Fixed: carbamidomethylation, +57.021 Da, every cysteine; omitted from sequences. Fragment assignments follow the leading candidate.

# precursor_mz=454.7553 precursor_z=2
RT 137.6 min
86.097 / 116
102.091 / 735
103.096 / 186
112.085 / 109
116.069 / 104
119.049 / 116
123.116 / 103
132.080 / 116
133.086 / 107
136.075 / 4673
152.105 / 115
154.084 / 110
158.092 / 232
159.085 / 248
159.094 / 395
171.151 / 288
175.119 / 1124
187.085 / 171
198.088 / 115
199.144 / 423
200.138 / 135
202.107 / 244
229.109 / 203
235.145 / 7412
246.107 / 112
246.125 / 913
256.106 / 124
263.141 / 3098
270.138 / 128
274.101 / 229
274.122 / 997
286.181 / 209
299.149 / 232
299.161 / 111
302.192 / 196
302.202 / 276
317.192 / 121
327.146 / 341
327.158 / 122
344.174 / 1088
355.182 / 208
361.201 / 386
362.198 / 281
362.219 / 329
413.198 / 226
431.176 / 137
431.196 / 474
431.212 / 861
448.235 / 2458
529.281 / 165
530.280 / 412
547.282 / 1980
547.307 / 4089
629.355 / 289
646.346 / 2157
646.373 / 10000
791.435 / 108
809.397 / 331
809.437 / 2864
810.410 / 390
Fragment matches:
- 175.119: y1
- 361.201: y2
- 448.235: y3
- 547.307: y4
- 646.373: y5
- 809.437: y6
- 263.141: b2
- 158.092: y1-NH3
- 344.174: y2-NH3
- 431.212: y3-NH3
- 530.280: y4-NH3
- 235.145: a2
- 171.151: int(VV-CO)
- 199.144: int(VV)
- 246.125: int(SW-CO)
- 256.106: int(SW-H2O)
- 274.122: int(SW)
- 286.181: int(VVS)
- 112.085: R-NH3 immonium
- 136.075: Y immonium
- 159.094: W immonium
Best candidate: VYVVSWR
ID confidence: 0.99
PTMs: none | Chemical formula: C44H65N11O10 | Calculated monoisotopic mass: 907.4916 Da | Backbone bonds with an ion: 6 of 6 | Observed mass: 907.496 Da | Residues the ladder does not order: none

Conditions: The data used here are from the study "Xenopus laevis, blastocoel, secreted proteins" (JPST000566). The sample was obtained from Xenopus laevis. Protease for the digest: trypsin.